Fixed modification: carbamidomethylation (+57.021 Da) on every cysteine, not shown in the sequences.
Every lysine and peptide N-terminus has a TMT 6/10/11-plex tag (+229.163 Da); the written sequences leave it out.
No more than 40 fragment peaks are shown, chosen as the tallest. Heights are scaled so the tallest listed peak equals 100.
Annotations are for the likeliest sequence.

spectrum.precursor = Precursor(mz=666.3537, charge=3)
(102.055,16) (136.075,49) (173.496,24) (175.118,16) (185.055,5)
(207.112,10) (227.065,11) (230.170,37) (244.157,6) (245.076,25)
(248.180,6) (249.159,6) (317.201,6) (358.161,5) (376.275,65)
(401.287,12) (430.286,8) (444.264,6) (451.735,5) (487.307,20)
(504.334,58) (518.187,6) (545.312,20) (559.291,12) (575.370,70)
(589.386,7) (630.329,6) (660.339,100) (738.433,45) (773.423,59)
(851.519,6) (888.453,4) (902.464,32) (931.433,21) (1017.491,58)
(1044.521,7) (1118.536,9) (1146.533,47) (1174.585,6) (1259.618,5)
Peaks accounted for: 376.275 [y(1)], 504.334 [y(2)], 575.370 [y(3)], 738.433 [y(4)], 851.519 [y(5)], 317.201 [b(1)], 430.286 [b(2)], 545.312 [b(3)], 660.339 [b(4)], 773.423 [b(5)], 902.464 [b(6)], 1017.491 [b(7)], 1146.533 [b(8)], 1259.618 [b(9)], 487.307 [y(2)-NH3], 244.157 [y(2)-NH3++], 1118.536 [a(8)], 227.065 [int ED-H2O], 245.076 [int ED], 358.161 [int DLE], 102.055 [immonium E], 136.075 [immonium Y], 230.170 [whole tag]
Call: SIDDLEDELYAQK [0.99]
Modifications: only the fixed ones | Precursor error: -0.7 ppm | Share of listed intensity explained: 83% | Bond coverage: 12 of 12 | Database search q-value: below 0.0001 | Observed mass: 1996.039 Da | Order not fixed by the main ion series: none

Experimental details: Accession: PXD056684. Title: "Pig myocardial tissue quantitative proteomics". Source species: Sus scrofa domesticus. Recorded for this sample: strain: Large White; material: myocardial tissue. Digestion: trypsin. Spectra from Orbitrap Fusion, fragmentation method HCD.